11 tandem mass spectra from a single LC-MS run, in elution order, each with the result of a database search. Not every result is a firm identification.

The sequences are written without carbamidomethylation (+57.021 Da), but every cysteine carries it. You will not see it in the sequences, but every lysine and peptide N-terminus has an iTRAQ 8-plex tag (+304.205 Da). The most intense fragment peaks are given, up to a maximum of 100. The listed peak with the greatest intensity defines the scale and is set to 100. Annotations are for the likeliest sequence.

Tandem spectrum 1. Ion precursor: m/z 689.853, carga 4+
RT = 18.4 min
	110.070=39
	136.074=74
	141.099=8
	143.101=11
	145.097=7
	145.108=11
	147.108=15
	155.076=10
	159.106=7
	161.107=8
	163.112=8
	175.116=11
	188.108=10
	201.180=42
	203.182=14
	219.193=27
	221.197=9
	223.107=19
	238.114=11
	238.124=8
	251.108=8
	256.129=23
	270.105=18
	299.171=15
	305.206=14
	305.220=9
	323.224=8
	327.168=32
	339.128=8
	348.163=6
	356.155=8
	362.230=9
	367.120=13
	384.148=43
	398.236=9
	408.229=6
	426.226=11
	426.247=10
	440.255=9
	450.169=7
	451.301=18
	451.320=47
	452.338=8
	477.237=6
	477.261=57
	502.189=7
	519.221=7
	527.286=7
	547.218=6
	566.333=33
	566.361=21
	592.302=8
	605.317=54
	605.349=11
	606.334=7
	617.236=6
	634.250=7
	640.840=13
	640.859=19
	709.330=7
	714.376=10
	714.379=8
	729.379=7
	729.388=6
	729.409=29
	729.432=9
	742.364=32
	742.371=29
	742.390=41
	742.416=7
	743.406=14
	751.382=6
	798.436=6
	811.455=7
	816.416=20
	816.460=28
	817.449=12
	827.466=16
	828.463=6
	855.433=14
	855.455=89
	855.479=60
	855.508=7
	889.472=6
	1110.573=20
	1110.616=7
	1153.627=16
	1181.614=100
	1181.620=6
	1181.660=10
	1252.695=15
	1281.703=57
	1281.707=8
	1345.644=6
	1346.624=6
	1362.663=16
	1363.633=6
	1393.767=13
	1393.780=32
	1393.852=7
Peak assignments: y1 = 451.320; y3 = 729.409; y9 = 1362.663; b1 = 362.230; b2 = 477.261; b3 = 605.317; b4 = 742.371; b5 = 855.455; b7++ = 527.286; b8 = 1110.573; b9 = 1181.620; b10++ = 640.840; b11 = 1393.780; y4-H2O = 798.436; y9-NH3 = 1345.644; a4 = 714.379; a5 = 827.466; a9 = 1153.627; internal-PTG = 256.129; internal-PTGA = 327.168; internal-PGN(deam)N = 384.148; internal-PGN(deam)NY = 547.218; internal-PGN(deam)NYS = 634.250; immonium H = 110.070; immonium Y = 136.074; a5 isotope = 828.463
ID: GDQHLPTGAVIPGN(deam)NYSYDK selected as M+1, probability 0.35; else GDQHLPTGAVIPGNN(deam)YSYDK selected as M+1, probability 0.30; else GDQHLPTGAVIPGN(deam)N(deam)YSYDK, probability 0.20

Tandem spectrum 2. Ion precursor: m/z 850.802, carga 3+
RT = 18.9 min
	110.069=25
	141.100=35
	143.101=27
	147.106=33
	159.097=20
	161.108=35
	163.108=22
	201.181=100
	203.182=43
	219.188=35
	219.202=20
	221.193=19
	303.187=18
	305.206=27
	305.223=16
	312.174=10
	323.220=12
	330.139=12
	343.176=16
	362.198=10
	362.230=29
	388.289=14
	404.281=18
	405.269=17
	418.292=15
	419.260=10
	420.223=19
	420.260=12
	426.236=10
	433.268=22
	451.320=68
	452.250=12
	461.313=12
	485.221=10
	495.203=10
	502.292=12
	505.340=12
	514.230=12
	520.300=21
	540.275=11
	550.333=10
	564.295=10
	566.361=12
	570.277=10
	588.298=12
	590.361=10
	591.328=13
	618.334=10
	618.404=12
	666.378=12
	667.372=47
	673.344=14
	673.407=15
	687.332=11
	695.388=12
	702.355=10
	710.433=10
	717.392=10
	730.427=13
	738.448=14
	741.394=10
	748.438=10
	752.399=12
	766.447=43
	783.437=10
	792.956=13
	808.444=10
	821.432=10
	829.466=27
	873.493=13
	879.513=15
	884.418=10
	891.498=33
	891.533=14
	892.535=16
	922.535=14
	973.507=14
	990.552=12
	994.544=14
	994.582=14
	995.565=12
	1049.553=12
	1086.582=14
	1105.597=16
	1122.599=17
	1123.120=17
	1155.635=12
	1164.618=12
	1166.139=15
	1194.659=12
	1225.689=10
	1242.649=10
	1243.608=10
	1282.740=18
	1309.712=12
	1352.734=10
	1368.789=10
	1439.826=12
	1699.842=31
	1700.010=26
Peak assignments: y1 = 451.320; y3 = 695.388; y5 = 891.498; b1 = 362.230; b2 = 433.268; b3 = 520.300; b4 = 667.372; b5 = 766.447; b6 = 879.513; b7 = 994.544; b10++ = 829.466; b14++ = 1049.553; y5-H2O = 873.493; b3-H2O = 502.292; b5-H2O = 748.438; a2 = 405.269
ID: GASFVIDCAKPVEDK selected as M+2, probability 0.99
Modified residues: only the fixed ones
Calculated monoisotopic mass: 2547.4135 Da
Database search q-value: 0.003

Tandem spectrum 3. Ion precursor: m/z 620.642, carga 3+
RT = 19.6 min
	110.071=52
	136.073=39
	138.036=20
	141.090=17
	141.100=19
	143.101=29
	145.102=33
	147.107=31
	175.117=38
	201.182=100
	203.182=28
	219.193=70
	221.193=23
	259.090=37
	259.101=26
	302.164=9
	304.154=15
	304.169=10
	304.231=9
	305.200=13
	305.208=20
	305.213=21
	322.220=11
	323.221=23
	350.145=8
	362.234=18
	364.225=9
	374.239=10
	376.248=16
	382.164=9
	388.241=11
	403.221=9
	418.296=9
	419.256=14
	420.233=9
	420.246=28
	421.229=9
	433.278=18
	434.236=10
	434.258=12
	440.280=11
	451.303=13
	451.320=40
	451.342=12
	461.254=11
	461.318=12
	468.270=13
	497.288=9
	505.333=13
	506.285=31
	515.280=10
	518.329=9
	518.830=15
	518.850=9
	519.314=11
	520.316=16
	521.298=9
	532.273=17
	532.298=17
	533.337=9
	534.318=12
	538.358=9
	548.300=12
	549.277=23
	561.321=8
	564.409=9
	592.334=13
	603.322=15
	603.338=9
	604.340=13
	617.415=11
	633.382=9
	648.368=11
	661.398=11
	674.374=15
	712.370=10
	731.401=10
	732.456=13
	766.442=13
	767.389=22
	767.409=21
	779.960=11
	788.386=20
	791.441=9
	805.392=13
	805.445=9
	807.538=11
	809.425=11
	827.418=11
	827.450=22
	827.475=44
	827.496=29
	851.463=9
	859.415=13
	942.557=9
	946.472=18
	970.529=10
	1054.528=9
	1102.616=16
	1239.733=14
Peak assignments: y1 = 175.117; y4 = 461.254; y6 = 603.322; y6++ = 302.164; y8 = 788.386; y10 = 946.472; b1 = 420.233; b2 = 549.277; b4 = 767.389; b7-H2O = 1054.528; a2 = 521.298; a3 = 592.334; cleaved tag = 305.213
ID: N(deam)EAFFSANAAAQASR, probability 0.35; else NEAFFSANAAAQASR selected as M+1, probability 0.10

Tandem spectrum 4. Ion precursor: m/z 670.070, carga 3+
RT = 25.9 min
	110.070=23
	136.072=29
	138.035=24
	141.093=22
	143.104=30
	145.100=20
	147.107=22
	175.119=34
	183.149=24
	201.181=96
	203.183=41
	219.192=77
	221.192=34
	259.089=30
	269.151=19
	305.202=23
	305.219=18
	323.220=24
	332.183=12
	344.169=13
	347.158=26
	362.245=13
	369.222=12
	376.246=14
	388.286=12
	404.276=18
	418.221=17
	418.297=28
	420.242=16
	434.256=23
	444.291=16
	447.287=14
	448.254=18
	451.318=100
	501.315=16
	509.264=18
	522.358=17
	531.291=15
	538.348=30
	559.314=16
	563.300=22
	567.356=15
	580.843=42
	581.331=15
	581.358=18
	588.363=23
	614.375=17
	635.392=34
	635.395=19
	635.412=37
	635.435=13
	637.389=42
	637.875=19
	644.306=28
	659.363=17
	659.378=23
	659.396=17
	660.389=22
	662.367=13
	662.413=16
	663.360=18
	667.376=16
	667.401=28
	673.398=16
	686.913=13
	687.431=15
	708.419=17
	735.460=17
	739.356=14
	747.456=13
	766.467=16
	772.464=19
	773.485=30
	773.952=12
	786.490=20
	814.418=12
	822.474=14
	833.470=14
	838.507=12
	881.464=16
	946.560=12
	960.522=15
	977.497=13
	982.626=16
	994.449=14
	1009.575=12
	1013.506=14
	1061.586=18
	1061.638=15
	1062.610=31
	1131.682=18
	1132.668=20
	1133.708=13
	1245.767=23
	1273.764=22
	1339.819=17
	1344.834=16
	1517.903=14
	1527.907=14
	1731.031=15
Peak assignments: y1 = 451.318; y2 = 538.348; y3 = 635.395; y12++ = 773.952; b7 = 1061.586; b8++ = 580.843; b9 = 1273.764; b9++ = 637.389; b10++ = 686.913; y8-NH3 = 1133.708; y8-NH3++ = 567.356; y10-NH3++ = 660.389
ID: RPLEGFGVLVPSK selected as M+1, probability 0.99
Modified residues: only the fixed ones
Calculated monoisotopic mass: 2006.2138 Da
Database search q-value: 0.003

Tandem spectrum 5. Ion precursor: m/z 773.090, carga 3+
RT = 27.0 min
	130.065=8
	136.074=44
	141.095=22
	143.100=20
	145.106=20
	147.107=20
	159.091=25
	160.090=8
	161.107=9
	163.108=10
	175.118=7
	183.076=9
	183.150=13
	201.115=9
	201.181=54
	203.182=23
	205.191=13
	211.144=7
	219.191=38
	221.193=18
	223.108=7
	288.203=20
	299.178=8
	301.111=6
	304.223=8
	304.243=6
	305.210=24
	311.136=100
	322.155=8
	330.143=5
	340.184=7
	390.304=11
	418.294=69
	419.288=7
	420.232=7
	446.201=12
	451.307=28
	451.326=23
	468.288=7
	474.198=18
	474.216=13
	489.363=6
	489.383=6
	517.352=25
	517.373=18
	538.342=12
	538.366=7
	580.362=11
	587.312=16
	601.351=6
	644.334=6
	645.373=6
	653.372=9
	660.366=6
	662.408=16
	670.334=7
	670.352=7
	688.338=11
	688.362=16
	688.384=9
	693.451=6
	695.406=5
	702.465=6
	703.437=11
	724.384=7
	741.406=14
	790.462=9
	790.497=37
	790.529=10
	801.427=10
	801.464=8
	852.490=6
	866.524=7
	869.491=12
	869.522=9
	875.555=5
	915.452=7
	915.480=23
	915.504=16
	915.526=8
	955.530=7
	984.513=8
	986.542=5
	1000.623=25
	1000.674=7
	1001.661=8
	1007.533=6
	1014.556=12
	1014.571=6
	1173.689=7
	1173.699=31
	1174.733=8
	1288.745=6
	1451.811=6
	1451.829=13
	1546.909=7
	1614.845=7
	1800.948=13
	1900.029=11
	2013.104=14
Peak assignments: y1 = 451.326; y3 = 662.408; y5 = 875.555; y8 = 1173.699; y9 = 1288.745; y10 = 1451.811; y11 = 1614.845; y12 = 1800.948; y13 = 1900.029; b1 = 418.294; b2 = 517.373; b3 = 703.437; b4 = 866.524; a1 = 390.304; a2 = 489.363; immonium Y = 136.074; immonium W = 159.091
ID: LVWYYN(deam)NALGRPNK, probability 0.75; else LVWYYNN(deam)ALGRPNK, probability 0.20

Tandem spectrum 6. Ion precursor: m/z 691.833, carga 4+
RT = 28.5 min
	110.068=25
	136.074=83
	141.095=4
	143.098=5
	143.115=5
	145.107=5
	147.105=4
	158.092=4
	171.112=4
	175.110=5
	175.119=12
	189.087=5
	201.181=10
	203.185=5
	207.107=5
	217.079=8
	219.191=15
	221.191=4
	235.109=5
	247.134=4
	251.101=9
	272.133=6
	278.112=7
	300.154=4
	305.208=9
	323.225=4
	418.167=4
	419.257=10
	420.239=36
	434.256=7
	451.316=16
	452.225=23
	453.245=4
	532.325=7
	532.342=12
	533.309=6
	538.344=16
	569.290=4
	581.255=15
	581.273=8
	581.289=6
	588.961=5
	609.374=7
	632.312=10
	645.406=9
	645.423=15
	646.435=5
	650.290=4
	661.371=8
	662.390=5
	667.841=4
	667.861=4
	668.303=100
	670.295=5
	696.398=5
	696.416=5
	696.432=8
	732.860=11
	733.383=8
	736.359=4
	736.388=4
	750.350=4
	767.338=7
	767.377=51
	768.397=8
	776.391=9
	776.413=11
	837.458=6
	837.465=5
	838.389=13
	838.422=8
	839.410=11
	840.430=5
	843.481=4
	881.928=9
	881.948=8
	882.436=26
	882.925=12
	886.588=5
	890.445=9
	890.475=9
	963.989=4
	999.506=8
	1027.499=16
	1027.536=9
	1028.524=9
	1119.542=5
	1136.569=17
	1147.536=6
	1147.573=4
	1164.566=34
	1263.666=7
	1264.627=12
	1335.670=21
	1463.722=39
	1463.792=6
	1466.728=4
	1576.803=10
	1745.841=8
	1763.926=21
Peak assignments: y1 = 175.119; y3 = 452.225; y4 = 581.273; y5 = 668.303; y6 = 767.377; y7 = 838.389; b1 = 420.239; b3 = 661.371; b4 = 776.413; b5 = 890.445; b6 = 1027.499; b7 = 1164.566; b8++ = 632.312; b9++ = 667.841; b10 = 1463.722; b11 = 1576.803; b13++ = 881.928; y1-NH3 = 158.092; y2-NH3 = 272.133; y5-H2O = 650.290; y6-NH3 = 750.350; b7-NH3 = 1147.536; b13-NH3 = 1745.841; a7 = 1136.569; internal-VA = 171.112; internal-YA = 235.109; internal-YN = 278.112; internal-VAE = 300.154; immonium H = 110.068; immonium Y = 136.074; b13++ isotope = 882.436
ID: DLQN(deam)NHHVAEIADYAVSEYNR selected as M+1, probability 0.90
Modified residues: deamidation on N4
Calculated monoisotopic mass: 2762.3203 Da

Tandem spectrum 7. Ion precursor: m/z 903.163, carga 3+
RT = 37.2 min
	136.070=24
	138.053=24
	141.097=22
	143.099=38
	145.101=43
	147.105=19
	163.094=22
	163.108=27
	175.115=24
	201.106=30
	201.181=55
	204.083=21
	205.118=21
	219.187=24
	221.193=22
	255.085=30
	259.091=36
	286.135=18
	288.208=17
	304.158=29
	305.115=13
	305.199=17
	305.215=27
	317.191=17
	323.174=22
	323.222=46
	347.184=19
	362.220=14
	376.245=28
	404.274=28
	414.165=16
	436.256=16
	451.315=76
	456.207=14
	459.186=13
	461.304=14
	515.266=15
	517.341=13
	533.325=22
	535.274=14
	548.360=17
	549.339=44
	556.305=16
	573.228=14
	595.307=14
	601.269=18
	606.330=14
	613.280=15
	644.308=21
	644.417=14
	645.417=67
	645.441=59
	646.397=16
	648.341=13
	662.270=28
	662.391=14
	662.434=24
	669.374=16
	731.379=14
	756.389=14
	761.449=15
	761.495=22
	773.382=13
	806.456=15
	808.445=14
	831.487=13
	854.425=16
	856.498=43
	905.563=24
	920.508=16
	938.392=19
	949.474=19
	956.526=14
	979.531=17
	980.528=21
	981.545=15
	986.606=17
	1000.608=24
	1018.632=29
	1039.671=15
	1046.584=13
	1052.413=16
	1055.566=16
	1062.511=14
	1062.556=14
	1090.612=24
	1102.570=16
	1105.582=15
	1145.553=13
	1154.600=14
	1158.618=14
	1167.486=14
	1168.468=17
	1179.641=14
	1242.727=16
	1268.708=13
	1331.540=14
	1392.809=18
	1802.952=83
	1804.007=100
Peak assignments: y1 = 451.315; y3 = 645.417; y3++ = 323.222; y7 = 986.606; y15 = 1802.952; b1 = 436.256; b2 = 549.339; b3 = 662.434; b4 = 761.495; b6 = 905.563; b7 = 1018.632; b3-H2O = 644.417; b7-H2O = 1000.608; cleaved tag = 305.215
ID: MIIVGSITGN(deam)TN(deam)TLAGNVPPK, probability 0.25; else MIIVGSITGNTN(deam)TLAGNVPPK selected as M+1, probability 0.15; else MIIVGSITGN(deam)TNTLAGNVPPK selected as M+1, probability 0.15

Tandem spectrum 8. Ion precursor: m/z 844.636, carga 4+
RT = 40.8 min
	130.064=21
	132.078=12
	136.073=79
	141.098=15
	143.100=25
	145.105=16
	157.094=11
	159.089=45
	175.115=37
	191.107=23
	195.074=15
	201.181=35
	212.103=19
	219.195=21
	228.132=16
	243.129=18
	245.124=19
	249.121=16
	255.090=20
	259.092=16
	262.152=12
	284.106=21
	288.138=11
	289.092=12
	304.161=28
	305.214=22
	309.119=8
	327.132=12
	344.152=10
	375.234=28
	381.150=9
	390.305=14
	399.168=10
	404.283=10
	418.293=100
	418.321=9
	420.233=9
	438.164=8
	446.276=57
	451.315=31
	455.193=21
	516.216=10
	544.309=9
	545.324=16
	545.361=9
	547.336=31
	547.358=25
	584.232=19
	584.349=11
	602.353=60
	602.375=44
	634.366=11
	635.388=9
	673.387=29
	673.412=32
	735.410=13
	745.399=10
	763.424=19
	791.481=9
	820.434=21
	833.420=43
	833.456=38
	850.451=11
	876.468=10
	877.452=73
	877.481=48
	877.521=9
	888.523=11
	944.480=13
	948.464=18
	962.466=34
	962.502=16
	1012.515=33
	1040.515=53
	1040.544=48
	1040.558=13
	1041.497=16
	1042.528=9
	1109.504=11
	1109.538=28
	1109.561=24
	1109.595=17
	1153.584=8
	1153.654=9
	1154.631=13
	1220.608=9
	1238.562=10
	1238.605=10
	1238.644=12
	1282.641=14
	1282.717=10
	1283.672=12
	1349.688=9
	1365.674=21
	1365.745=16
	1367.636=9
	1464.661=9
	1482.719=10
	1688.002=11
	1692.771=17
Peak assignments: y1 = 175.115; y2 = 262.152; y3 = 375.234; y4 = 446.276; y6 = 602.353; y7 = 673.387; y8 = 833.420; y9 = 962.466; y10 = 1109.538; y11 = 1238.562; y12 = 1367.636; y15 = 1692.771; b1 = 418.293; b2 = 547.336; b3 = 634.366; b4 = 763.424; b5 = 820.434; b6 = 877.452; b7 = 1040.515; b8 = 1153.584; b9 = 1282.641; y2-NH3 = 245.124; y6-H2O = 584.349; y9-H2O = 944.480; y13-NH3 = 1464.661; b4-H2O = 745.399; b10-H2O = 1365.674; a1 = 390.305; a4 = 735.410; a7 = 1012.515; internal-NP = 212.103; internal-AGV = 228.132; internal-Q(deam)E = 259.092; internal-PNNQ(deam)E = 584.232; immonium Y = 136.073; immonium W = 159.089; cleaved tag = 305.214
ID: IESEGGYIETWNPNNQ(deam)EFQ(deam)CAGVALSR, probability 0.25; else IESEGGYIETWNPN(deam)NQEFQ(deam)CAGVALSR, probability 0.20; else IESEGGYIETWNPNN(deam)QEFQ(deam)CAGVALSR, probability 0.20; else IESEGGYIETWNPNNQEFQ(deam)CAGVALSR selected as M+1, probability 0.15

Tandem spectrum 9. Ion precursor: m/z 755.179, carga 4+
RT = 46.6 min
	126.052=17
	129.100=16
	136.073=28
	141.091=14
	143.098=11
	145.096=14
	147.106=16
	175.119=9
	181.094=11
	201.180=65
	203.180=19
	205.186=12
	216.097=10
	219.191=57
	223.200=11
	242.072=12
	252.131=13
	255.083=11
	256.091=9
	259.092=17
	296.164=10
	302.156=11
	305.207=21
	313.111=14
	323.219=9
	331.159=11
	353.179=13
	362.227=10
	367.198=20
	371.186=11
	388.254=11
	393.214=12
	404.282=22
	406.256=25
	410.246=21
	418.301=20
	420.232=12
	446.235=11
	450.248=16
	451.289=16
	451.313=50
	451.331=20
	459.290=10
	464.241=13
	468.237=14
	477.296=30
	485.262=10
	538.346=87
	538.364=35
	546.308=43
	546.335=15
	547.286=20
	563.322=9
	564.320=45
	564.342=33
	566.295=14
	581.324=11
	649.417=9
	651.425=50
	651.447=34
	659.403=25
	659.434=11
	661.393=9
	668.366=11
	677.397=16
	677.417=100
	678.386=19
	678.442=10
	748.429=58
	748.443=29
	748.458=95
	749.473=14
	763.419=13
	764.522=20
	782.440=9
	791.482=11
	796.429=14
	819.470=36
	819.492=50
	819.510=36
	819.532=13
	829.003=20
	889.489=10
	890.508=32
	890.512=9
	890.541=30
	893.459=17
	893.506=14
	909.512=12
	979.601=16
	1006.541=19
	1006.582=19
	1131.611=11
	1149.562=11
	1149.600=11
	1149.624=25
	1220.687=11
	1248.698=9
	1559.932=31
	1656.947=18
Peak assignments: y1 = 451.313; y2 = 538.346; y3 = 651.425; y4 = 764.522; y6 = 979.601; y12 = 1559.932; y13++ = 829.003; b1 = 406.256; b2 = 477.296; b3 = 564.320; b4 = 677.417; b5 = 748.458; b6 = 819.492; b7 = 890.512; b10 = 1149.600; b11 = 1248.698; b2-H2O = 459.290; b3-H2O = 546.308; b4-H2O = 659.403; b10-H2O = 1131.611; a4 = 649.417; precursor+++ = 1006.582; internal-PPTA = 367.198; internal-PPPT = 393.214; internal-PPTATL = 581.324
ID: TASLAAAN(deam)SGVLPPPTATLSQLISK, probability 0.85; else TASLAAANSGVLPPPTATLSQLISK selected as M+1, probability 0.10
Modified residues: deamidation on N8
Calculated monoisotopic mass: 3016.7270 Da
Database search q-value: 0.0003

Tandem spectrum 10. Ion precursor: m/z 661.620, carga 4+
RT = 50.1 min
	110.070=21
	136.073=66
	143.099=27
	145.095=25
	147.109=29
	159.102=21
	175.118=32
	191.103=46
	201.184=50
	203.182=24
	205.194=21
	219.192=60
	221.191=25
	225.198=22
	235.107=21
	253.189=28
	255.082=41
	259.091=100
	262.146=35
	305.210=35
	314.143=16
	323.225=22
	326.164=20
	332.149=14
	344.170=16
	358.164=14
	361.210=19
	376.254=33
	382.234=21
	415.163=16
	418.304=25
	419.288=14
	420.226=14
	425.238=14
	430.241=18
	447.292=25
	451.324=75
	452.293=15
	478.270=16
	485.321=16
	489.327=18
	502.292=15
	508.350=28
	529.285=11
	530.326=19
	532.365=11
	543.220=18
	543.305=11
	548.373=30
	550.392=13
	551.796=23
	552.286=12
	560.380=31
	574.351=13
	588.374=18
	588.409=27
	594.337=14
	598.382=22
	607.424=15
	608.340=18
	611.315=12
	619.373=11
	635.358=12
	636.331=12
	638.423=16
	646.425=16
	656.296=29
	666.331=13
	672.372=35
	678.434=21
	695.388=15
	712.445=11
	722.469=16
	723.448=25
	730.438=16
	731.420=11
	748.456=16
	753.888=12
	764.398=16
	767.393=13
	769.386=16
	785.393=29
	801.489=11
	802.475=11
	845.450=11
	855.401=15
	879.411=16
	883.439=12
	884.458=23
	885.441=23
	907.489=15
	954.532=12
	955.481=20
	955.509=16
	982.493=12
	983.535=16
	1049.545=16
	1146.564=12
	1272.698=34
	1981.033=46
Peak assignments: y1 = 451.324; y2 = 598.382; b1 = 418.304; b2 = 489.327; b3 = 588.409; b6 = 955.509; b6++ = 478.270; b7++ = 551.796; b8++ = 608.340; b9 = 1272.698; b10++ = 672.372; b11++ = 753.888; immonium H = 110.070; immonium Y = 136.073
ID: IAVHN(deam)DFLGAYAVQQLFK, probability 0.95
Modified residues: deamidation on N5
Calculated monoisotopic mass: 2642.4682 Da
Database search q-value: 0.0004

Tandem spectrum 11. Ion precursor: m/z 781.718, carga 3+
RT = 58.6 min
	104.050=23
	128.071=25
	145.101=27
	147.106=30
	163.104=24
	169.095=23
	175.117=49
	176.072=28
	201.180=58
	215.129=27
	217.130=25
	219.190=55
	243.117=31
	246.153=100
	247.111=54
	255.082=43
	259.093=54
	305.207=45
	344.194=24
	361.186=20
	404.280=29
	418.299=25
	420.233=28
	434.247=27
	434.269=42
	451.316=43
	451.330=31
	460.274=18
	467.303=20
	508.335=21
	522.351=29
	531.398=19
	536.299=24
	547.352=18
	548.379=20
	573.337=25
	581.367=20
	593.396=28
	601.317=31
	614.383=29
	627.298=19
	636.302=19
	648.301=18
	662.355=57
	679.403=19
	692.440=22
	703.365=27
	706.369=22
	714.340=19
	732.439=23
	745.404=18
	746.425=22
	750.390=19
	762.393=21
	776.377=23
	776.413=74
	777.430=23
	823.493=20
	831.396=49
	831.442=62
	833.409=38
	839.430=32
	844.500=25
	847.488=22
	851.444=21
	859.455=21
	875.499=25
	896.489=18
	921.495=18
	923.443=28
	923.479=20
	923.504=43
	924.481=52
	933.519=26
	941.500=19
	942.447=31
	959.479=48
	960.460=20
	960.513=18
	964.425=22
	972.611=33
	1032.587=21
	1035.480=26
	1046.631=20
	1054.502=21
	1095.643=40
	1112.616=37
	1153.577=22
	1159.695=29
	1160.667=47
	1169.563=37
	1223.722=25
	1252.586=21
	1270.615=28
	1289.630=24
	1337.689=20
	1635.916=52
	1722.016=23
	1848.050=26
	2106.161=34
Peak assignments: y1 = 175.117; y2 = 246.153; y3 = 361.186; y5 = 573.337; y8 = 959.479; b1 = 434.247; b3 = 662.355; b4 = 776.413; b5 = 923.479; b6 = 1054.502; b7 = 1169.563; b8 = 1270.615; y8-NH3 = 942.447; y11-NH3++ = 636.302; b8-H2O = 1252.586; immonium M = 104.050; b5 isotope = 924.481
ID: ELDNFMDTLQEEIVDAR selected as M+1, probability 0.90
Modified residues: only the fixed ones
Calculated monoisotopic mass: 2341.1414 Da

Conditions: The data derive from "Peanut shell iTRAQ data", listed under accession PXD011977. Sample from Arachis hypogaea. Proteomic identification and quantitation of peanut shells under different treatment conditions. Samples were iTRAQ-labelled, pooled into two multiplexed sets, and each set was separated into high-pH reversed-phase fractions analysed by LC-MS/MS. Conditions of this sample: run type: fraction series; material: shell; extract: high-pH reversed-phase peptide fraction; itraq channels: mixed treatment conditions. The protease used was trypsin. Data were collected on TripleTOF 5600.